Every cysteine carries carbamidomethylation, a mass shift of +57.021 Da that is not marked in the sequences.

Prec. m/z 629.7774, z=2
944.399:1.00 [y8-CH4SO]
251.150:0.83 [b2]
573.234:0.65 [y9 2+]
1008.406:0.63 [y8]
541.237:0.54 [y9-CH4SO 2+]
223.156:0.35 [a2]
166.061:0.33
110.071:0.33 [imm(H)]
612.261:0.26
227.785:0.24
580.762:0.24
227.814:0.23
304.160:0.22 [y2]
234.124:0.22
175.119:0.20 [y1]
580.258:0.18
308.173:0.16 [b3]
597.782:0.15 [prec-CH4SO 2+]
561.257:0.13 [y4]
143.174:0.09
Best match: LHGNM[Oxidation]EQEER (0.99)
Error: -0.4 ppm; Intensity explained: 74%; Bond coverage: 6 of 9; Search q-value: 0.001; From protein: ATP-dependent DNA helicase DDX31 (Ddx31, Q6NZQ2); Location: 422-431; Observed mass: 1257.540 Da

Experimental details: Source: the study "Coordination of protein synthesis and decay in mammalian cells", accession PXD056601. The sample was sourced from Mus musculus. The peptides result from digestion with trypsin. Measured on Orbitrap Exploris 480 (HCD).